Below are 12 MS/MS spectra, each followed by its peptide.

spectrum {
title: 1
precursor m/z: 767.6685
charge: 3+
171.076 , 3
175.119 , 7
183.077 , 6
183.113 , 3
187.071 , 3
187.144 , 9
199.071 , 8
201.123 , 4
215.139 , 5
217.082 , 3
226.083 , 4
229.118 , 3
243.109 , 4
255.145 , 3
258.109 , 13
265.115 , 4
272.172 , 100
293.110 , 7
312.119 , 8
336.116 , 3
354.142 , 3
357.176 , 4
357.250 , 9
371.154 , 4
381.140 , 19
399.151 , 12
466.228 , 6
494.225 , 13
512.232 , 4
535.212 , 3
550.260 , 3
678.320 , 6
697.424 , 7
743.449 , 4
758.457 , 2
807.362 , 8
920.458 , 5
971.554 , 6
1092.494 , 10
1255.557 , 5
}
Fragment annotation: y2 at 272.172, b4-18 at 381.140, b5-18 at 494.225, internal EQ at 258.109, b4 at 399.151, y9 at 1092.494, internal ES-18 at 199.071, y6 at 807.362, b3 at 312.119, y1 at 175.119, y5 at 678.320, b2 at 183.077, y10 at 1255.557, internal NQ at 243.109, internal SL at 201.123, b5 at 512.232, a4 at 371.154, internal ES at 217.082, y4 at 550.260, internal YENQ at 535.212, internal DL at 229.118, y2-17 at 255.145, internal YGD at 336.116, internal SL-18 at 183.113
Match: [Gln->pyro-Glu]-QAESLYENQYGDLEQYDPR (99%)
Modifications: cyclisation to pyroglutamate on the N-terminus | Molecular formula: C100H141N25O38 | Precursor mass error: -1.4 ppm | Backbone bonds with an ion: 11 of 18 | Measured neutral mass: 2299.984 Da

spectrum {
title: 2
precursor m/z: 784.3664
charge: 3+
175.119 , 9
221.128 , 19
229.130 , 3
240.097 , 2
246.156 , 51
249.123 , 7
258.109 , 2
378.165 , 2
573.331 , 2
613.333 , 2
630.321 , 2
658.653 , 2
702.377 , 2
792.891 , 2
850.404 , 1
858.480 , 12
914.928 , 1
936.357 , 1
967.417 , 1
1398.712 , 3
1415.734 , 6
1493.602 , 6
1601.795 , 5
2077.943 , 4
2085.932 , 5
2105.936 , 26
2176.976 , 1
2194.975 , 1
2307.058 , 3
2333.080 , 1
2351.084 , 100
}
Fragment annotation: parent at 2351.084, y2 at 246.156, b19 at 2105.936, a2 at 221.128, y7 at 858.480, y1 at 175.119, b2 at 249.123, y13 at 1415.734, b14 at 1493.602, y15 at 1601.795, y19-17 at 2085.932, a19 at 2077.943, y2-17 at 229.130, y13-17 at 1398.712, y6 at 702.377, y12^2 at 630.321, y5 at 573.331, internal EQ-18 at 240.097, b3 at 378.165, internal EQ at 258.109, y15-17^2 at 792.891, y17-17^2 at 914.928, y16-17^2 at 850.404, b8 at 936.357, b20 at 2176.976
Match: TFEQEDADRGASADREVVEAR (99%)
Modifications: none | Molecular formula: C95H151N31O39 | Precursor mass error: -0.5 ppm | Backbone bonds with an ion: 10 of 20 | Measured neutral mass: 2350.077 Da

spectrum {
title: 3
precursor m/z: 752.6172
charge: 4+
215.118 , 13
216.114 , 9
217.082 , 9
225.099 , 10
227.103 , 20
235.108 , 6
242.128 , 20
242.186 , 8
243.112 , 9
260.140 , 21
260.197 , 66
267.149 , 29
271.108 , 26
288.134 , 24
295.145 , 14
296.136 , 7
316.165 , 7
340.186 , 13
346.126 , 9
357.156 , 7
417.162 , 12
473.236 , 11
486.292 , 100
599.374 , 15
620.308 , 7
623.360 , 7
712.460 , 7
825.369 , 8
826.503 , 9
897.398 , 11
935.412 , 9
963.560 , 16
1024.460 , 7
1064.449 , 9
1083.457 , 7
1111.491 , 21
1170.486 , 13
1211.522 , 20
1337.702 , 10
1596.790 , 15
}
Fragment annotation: y4 at 486.292, y2 at 260.197, b2 at 288.134, a2 at 260.140, internal PE at 227.103, y8 at 963.560, y5 at 599.374, y15 at 1596.790, internal LPE at 340.186, internal SEEA at 417.162, internal SH at 225.099, y12 at 1337.702, y7 at 826.503, internal SEE at 346.126, internal SE at 217.082, y2-18 at 242.186, internal SHA at 296.136, b3-18 at 357.156, y6 at 712.460
Match: WTSEEALSHAWLSGDSATDHNLLPEIK (90%)
Modifications: none | Molecular formula: C133H199N35O45 | Precursor mass error: +1.3 ppm | Backbone bonds with an ion: 9 of 26 | Measured neutral mass: 3006.440 Da

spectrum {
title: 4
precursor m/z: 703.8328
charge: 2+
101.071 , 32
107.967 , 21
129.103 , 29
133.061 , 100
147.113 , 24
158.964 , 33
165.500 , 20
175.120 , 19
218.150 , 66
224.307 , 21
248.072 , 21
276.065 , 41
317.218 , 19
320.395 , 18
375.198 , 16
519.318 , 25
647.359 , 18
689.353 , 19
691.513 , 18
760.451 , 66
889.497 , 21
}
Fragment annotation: y2 at 218.150, y7 at 760.451, b2 at 276.065, imm Q at 101.071, y1-18 at 129.103, y5 at 519.318, y1 at 147.113, y8 at 889.497, a2 at 248.072, y3 at 317.218
Match: DC[Carbamidomethyl]QNELQTTVAK (99%)
Modifications: carbamidomethylation on C2 | Molecular formula: C56H95N17O23S | Precursor mass error: +0.2 ppm | Backbone bonds with an ion: 7 of 11 | Measured neutral mass: 1405.651 Da

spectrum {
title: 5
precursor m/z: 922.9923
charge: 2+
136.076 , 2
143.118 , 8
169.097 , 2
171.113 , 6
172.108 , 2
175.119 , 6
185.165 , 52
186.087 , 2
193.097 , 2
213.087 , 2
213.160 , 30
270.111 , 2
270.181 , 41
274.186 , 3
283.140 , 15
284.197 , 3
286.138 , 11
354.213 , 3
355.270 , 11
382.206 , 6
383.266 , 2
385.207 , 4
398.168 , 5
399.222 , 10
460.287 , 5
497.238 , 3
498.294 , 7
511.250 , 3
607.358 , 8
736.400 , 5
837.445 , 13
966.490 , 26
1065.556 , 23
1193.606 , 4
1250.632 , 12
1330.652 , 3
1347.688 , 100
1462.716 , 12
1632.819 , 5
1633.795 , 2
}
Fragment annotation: y12 at 1347.688, a2 at 185.165, b3 at 270.181, b2 at 213.160, y8 at 966.490, y9 at 1065.556, internal PGQ at 283.140, y7 at 837.445, y11 at 1250.632, y13 at 1462.716, a4 at 355.270, internal GID at 286.138, internal IGID at 399.222, internal IG-28 at 143.118, y5 at 607.358, b5 at 498.294, y1 at 175.119, internal IG at 171.113, internal PGQV at 382.206, y4 at 460.287, internal DPGQ at 398.168, y6 at 736.400, y15 at 1632.819, y10 at 1193.606, y2 at 274.186, y12-17 at 1330.652, internal PGQVE at 511.250, internal IGI at 284.197, internal GQ at 186.087, internal DP at 213.087, b4 at 383.266
Match: VIGIDPGQVETEFSVVR (99%)
Modifications: none | Molecular formula: C82H133N21O27 | Precursor mass error: +1.1 ppm | Backbone bonds with an ion: 14 of 16 | Measured neutral mass: 1843.970 Da

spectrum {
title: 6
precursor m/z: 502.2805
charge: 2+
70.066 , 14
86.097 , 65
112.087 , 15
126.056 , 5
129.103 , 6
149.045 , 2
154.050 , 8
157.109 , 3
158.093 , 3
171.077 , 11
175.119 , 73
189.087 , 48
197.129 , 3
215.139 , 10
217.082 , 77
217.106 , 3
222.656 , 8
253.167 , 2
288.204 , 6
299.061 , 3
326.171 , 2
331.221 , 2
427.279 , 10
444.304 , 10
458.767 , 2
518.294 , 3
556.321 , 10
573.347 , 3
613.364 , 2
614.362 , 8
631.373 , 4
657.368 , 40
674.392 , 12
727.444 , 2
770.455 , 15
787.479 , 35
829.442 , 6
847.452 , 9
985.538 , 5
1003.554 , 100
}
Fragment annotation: parent at 1003.554, b2 at 217.082, y1 at 175.119, imm L/I at 86.097, a2 at 189.087, y5-17 at 657.368, y6 at 787.479, imm R-17 at 112.087, y6-17 at 770.455, y5 at 674.392, y3-17 at 427.279, y4-17 at 556.321, internal IT at 215.139, y3 at 444.304, b7 at 829.442, y1-17 at 158.093, internal IT-18 at 197.129, y4 at 573.347, y1-18 at 157.109, y7^2 at 458.767, y2 at 331.221
Match: SEITELRR (99%)
Modifications: none | Molecular formula: C41H74N14O15 | Precursor mass error: +0.6 ppm | Backbone bonds with an ion: 7 of 7 | Measured neutral mass: 1002.546 Da

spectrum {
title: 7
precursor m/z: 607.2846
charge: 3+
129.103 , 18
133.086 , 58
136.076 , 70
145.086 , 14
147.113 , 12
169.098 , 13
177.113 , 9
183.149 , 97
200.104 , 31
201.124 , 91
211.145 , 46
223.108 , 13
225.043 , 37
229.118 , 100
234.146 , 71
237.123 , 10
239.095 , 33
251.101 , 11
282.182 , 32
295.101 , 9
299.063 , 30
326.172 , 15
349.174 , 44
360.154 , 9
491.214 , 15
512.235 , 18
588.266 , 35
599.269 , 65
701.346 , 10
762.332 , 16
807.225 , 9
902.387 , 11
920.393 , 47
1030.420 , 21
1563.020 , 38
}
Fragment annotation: b2 at 229.118, internal PI-28 at 183.149, a2 at 201.124, y2 at 234.146, imm Y at 136.076, y5 at 599.269, y8 at 920.393, internal PI at 211.145, y3 at 349.174, b5 at 588.266, internal PIA at 282.182, internal AQ at 200.104, y1-18 at 129.103, y4 at 512.235, y6 at 762.332, internal DPI at 326.172, b4 at 491.214, internal YS-28 at 223.108, y1 at 147.113, internal YS at 251.101, y8-18 at 902.387, b6 at 701.346, internal FDP at 360.154
Match: VEFDPIAQGTYSYDSK (99%)
Modifications: none | Molecular formula: C82H118N18O29 | Precursor mass error: +0.4 ppm | Backbone bonds with an ion: 11 of 15 | Measured neutral mass: 1818.832 Da

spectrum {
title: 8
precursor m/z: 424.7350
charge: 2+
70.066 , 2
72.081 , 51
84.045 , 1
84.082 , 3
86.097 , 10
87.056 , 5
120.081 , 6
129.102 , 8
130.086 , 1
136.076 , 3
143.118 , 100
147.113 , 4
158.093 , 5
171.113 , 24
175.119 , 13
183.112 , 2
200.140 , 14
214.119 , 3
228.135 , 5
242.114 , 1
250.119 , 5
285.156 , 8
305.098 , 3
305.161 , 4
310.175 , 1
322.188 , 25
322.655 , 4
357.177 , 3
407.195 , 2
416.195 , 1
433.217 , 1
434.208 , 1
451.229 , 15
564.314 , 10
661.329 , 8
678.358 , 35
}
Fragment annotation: a2 at 143.118, imm V at 72.081, y5 at 678.358, y2 at 322.188, b2 at 171.113, y3 at 451.229, internal NI-28 at 200.140, y1 at 175.119, imm L/I at 86.097, y4 at 564.314, y5-17 at 661.329, b3 at 285.156, imm F at 120.081, imm N at 87.056, internal NI at 228.135, y1-17 at 158.093, y2-17 at 305.161, internal VN at 214.119, internal NIE at 357.177, imm E-18 at 84.045, y3-18 at 433.217, y3-17 at 434.208
Match: AVNIEFR (99%)
Modifications: none | Molecular formula: C38H61N11O11 | Precursor mass error: +0.3 ppm | Backbone bonds with an ion: 5 of 6 | Measured neutral mass: 847.455 Da

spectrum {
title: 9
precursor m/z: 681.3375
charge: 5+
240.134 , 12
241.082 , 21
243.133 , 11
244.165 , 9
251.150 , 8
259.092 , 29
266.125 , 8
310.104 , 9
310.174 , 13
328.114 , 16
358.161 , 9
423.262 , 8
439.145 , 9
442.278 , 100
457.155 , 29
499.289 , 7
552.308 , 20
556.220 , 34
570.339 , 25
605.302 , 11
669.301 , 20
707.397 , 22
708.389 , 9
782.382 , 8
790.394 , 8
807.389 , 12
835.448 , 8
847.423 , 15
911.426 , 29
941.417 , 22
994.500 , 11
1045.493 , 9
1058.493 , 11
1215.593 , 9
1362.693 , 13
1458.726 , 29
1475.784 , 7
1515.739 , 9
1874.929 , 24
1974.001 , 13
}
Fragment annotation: y4 at 442.278, b5-18 at 556.220, internal EE at 259.092, b4-18 at 457.155, y5 at 570.339, y16 at 1874.929, y6 at 707.397, b8-18 at 941.417, internal EE-18 at 241.082, b3-18 at 328.114, y17 at 1974.001, y12 at 1362.693, internal LE at 243.133, internal EEV at 358.161, internal QH at 266.125, internal HL at 251.150, y7 at 835.448, y13 at 1475.784, internal EKQL at 499.289
Match: ESEEVEKQLEEVVFDHLHATAFQHQPLGR (90%)
Modifications: none | Molecular formula: C150H228N42O49 | Precursor mass error: -3.8 ppm | Backbone bonds with an ion: 8 of 28 | Measured neutral mass: 3401.651 Da

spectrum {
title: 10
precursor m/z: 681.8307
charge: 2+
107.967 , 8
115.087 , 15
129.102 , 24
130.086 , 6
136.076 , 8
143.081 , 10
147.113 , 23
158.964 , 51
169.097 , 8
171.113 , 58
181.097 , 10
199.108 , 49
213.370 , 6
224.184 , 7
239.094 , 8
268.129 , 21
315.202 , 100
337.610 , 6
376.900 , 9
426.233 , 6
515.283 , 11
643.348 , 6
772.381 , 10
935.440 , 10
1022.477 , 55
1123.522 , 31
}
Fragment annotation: y3 at 315.202, internal PT-28 at 171.113, y9 at 1022.477, internal PT at 199.108, y10 at 1123.522, y1-18 at 129.102, y1 at 147.113, a2 at 115.087, y5 at 515.283, y7 at 772.381, b2 at 143.081, internal PT-18 at 181.097, y8 at 935.440, imm Y at 136.076, internal AP at 169.097, y4-18 at 426.233, y6 at 643.348, y1-17 at 130.086
Match: AAPTSYEQAEPAK (99%)
Modifications: none | Molecular formula: C59H91N15O22 | Precursor mass error: +0.4 ppm | Backbone bonds with an ion: 9 of 12 | Measured neutral mass: 1361.647 Da

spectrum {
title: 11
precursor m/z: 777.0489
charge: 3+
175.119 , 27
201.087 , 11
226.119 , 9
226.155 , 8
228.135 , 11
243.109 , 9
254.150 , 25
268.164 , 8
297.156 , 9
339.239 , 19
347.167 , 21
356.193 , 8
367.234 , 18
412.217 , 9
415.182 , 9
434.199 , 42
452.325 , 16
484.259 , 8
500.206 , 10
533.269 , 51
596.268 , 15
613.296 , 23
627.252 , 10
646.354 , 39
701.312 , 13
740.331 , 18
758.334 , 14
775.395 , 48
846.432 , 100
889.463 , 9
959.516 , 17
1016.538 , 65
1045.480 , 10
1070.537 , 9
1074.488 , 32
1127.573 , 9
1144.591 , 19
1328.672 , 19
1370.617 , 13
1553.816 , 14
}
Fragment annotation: y8 at 846.432, y10 at 1016.538, y5 at 533.269, y7 at 775.395, y4 at 434.199, y6 at 646.354, y1 at 175.119, b6 at 613.296, y3 at 347.167, y11 at 1144.591, y9 at 959.516, b6-17 at 596.268, b14 at 1370.617, b2 at 228.135, internal AE at 201.087, internal NQ at 243.109, internal PSET at 415.182, y11-17 at 1127.573, b3 at 356.193
Match: INQGAEPSETSAQGIAEIVSGDR (99%)
Modifications: none | Molecular formula: C95H157N29O39 | Precursor mass error: +2.4 ppm | Backbone bonds with an ion: 13 of 22 | Measured neutral mass: 2328.125 Da

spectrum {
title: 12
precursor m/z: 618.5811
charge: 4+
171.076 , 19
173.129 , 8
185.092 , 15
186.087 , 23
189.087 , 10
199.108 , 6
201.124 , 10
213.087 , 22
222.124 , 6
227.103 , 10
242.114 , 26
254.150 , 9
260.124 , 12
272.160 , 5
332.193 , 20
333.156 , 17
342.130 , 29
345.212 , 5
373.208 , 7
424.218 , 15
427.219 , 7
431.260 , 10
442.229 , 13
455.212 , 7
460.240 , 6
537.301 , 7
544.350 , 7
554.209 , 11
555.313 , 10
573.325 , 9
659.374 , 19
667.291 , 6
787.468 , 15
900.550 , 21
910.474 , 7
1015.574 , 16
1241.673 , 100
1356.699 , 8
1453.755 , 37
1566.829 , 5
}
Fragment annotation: y11 at 1241.673, y13 at 1453.755, internal DPE at 342.130, b3-18 at 242.114, internal GQ at 186.087, internal PD at 213.087, y8 at 900.550, y3 at 332.193, b2-18 at 171.076, y6 at 659.374, internal FGQ at 333.156, y9 at 1015.574, y7 at 787.468, internal PD-28 at 185.092, b5-18 at 442.229, b3 at 260.124, internal PDPED at 554.209, y4 at 431.260, internal IS at 201.124, b2 at 189.087, b6-18 at 555.313, internal PE at 227.103, internal AIS-18 at 254.150, b6 at 573.325, internal IS-28 at 173.129, y12 at 1356.699, y5 at 544.350, b4 at 373.208, internal PEDI at 455.212, internal PE-28 at 199.108, internal PDPEDI at 667.291, b5 at 460.240, internal AIS at 272.160, y14 at 1566.829, a4 at 345.212
Match: STAISLFGQLPDPEDIKDIVGQK (99%)
Modifications: none | Molecular formula: C110H179N27O37 | Precursor mass error: -0.1 ppm | Backbone bonds with an ion: 16 of 22 | Measured neutral mass: 2470.295 Da

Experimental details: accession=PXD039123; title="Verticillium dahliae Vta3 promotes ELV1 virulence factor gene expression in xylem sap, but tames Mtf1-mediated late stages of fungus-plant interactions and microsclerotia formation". Sample species: Verticillium dahliae JR2. Proteins were digested with trypsin. Data acquired on Q Exactive HF. Processing: isotope clusters collapsed and converted to charge 1; other peaks left as measured.